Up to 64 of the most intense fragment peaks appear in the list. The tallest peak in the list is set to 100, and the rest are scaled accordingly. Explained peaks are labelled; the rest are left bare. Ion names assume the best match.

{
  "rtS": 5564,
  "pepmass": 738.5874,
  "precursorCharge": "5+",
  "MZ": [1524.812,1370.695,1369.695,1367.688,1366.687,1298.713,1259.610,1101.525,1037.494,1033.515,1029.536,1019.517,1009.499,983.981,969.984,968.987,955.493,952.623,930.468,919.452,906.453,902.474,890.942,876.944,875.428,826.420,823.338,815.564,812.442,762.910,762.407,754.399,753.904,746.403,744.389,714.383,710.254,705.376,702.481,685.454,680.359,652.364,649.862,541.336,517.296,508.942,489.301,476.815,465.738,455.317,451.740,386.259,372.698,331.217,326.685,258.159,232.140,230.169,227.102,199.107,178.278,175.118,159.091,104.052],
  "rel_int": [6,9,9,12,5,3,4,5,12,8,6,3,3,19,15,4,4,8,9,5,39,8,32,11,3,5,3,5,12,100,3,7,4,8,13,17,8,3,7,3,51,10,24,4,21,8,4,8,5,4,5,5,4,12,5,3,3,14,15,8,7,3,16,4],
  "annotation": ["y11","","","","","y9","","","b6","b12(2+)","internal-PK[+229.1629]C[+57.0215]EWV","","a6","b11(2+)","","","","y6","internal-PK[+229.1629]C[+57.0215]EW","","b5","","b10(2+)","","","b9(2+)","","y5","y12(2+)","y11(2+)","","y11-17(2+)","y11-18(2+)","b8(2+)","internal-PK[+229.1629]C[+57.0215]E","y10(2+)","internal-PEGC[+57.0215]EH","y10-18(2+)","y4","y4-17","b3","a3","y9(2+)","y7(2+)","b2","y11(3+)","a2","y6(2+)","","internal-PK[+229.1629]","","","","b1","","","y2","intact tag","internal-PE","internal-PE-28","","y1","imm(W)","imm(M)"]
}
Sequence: [+229.1629]-TWYPEMPK[+229.1629]C[+57.0215]EWVVPEGC[+57.0215]EHILK[+229.1629]GR
Confidence: very strong
Modified residues: a TMT 6/10/11-plex tag on the N-terminus, a TMT 6/10/11-plex tag on K8, carbamidomethylation on C9, carbamidomethylation on C17 and a TMT 6/10/11-plex tag on K22 | Monoisotopic mass: 3687.8973 Da | Error: +0.9 ppm | Matched intensity: 80%

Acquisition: Species in the dataset: Canis lupus familiaris and Angiostrongylus vasorum. Peptides were produced with trypsin as the protease. Instrument and fragmentation method: Orbitrap Fusion Lumos, HCD.